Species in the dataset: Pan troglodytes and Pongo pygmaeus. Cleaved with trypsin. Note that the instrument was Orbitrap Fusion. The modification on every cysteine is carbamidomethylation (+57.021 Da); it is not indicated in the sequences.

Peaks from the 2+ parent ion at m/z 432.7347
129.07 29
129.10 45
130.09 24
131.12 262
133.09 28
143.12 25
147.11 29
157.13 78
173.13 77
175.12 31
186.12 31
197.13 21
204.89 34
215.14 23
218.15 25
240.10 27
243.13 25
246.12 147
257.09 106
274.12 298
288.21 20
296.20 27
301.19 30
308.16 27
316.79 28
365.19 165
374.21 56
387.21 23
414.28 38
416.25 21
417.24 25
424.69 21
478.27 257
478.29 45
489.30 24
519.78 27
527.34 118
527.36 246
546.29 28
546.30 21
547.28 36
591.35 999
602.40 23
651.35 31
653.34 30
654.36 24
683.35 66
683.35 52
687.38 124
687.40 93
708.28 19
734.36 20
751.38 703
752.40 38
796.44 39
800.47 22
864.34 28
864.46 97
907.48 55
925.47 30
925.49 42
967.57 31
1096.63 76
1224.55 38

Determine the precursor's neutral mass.
Mass (neutral) 863.455 Da, computed as (m/z − 1.00728) × 2.

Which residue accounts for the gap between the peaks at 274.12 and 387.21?
The gap amounts to 113.09; the matching residue is leucine or isoleucine (L/I) at residue mass 113.08.

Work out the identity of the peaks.
130.09 -> y1-NH3 | 147.11 -> y1 | 218.15 -> y2 | 246.12 -> a2 | 274.12 -> b2 | 365.19 -> y3 | 374.21 -> internal LIM[+15.9949] | 387.21 -> b3 | 478.27 -> y4 | 527.36 -> y5-CH4SO | 591.35 -> y5 | 734.36 -> y6-NH3 | 751.38 -> y6

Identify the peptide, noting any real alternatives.
LCLIM[+15.9949]AK
Est. probability: 99%

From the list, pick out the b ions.
b2 and b3.

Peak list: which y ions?
y1, y2, y3, y4, y5 and y6.

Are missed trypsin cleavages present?
No site was missed.